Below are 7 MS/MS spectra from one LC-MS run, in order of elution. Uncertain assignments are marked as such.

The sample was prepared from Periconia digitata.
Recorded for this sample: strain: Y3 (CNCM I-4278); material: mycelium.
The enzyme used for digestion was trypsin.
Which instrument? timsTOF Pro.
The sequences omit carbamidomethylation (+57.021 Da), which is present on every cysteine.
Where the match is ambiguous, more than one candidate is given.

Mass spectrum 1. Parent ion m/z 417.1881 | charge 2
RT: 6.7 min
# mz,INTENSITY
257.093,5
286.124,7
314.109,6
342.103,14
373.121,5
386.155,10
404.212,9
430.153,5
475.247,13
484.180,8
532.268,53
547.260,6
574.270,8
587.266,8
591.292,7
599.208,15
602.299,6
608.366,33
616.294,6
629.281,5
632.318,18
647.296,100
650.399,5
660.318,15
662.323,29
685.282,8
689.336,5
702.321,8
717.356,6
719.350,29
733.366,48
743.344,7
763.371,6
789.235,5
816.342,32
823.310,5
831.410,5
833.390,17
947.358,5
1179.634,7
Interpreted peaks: 404.21 y4, 475.25 y5, 532.27 y6, 629.28 y7-H2O, 647.30 y7
Likeliest peptide: WDGAADAK
Chance of being right: 90%
Precursor mass error: -11.8 ppm; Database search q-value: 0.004; Measured neutral mass: 832.362 Da

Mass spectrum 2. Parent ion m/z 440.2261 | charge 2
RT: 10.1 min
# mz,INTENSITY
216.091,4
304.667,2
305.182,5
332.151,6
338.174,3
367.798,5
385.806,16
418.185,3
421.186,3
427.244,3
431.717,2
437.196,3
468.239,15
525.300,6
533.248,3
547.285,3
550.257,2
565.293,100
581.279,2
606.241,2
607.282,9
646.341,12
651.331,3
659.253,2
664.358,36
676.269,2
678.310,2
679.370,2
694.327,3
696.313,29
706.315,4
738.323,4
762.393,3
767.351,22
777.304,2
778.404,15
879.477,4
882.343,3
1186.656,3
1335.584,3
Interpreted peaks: 305.18 y3, 431.72 parent-NH3++, 468.24 y4, 547.29 y5-H2O, 565.29 y5, 646.34 y6-H2O, 664.36 y6, 778.40 y7
Likeliest peptide: TNVPYASK
Chance of being right: 95%
Precursor mass error: -13.8 ppm; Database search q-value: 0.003; Measured neutral mass: 878.438 Da

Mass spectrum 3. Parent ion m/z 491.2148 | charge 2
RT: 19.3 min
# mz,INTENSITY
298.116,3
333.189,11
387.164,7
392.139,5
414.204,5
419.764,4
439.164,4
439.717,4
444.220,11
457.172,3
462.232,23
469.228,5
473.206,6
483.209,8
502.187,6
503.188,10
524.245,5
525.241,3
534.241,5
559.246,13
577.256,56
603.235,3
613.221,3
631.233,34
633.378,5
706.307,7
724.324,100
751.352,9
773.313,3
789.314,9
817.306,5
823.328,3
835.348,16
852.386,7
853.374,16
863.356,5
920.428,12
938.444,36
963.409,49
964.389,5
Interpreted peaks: 333.19 y2, 387.16 b3-H2O, 392.14 int. EFD, 444.22 y3-H2O, 462.23 y3, 502.19 b4-H2O, 559.25 y4-H2O, 577.26 y4, 631.23 b5-H2O, 706.31 y5-H2O, 724.32 y5, 817.31 b6-H2O, 835.35 y6-H2O, 853.37 y6
Likeliest peptide: QEFDEWK
Chance of being right: 98%
Precursor mass error: -9.1 ppm; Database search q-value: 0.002; Measured neutral mass: 980.415 Da

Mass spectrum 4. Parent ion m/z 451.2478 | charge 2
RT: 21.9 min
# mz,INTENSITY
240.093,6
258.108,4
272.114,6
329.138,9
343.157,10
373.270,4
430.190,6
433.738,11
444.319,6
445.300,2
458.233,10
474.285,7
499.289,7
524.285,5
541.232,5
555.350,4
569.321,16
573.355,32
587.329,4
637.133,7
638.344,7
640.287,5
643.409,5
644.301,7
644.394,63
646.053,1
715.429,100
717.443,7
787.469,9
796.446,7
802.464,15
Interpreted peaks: 240.09 b3-H2O, 258.11 b3, 329.14 b4, 343.16 int. AAAE, 444.32 y4, 555.35 y5-H2O, 573.36 y5, 644.39 y6, 715.43 y7
Likeliest peptide: DAAAEALLK
Chance of being right: 85%
Precursor mass error: -11.7 ppm; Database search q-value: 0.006; Measured neutral mass: 900.481 Da

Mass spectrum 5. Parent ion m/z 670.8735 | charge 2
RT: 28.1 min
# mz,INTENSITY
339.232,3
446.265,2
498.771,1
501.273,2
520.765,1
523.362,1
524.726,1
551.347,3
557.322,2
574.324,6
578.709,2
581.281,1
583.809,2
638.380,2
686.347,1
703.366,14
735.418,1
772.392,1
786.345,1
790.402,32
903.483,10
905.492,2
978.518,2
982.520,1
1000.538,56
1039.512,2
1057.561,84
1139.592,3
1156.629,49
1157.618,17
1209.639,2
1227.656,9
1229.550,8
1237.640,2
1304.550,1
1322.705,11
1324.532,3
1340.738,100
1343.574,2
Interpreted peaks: nothing assigned
Likeliest peptide: unassigned
Measured neutral mass: 1339.732 Da

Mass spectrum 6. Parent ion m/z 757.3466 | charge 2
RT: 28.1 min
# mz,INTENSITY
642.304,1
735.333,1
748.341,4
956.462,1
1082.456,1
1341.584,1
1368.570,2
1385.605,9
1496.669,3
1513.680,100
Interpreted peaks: nothing assigned
Likeliest peptide: unassigned
Measured neutral mass: 1512.679 Da

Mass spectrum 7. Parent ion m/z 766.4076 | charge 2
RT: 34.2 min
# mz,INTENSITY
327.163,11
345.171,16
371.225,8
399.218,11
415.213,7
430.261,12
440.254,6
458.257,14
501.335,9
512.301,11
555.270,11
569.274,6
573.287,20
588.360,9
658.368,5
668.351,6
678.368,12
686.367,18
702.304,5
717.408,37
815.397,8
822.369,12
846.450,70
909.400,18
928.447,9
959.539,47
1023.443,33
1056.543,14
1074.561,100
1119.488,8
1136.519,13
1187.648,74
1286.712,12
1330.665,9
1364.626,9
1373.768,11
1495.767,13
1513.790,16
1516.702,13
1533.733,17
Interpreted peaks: nothing assigned
Likeliest peptide: no reliable match
Measured neutral mass: 1530.801 Da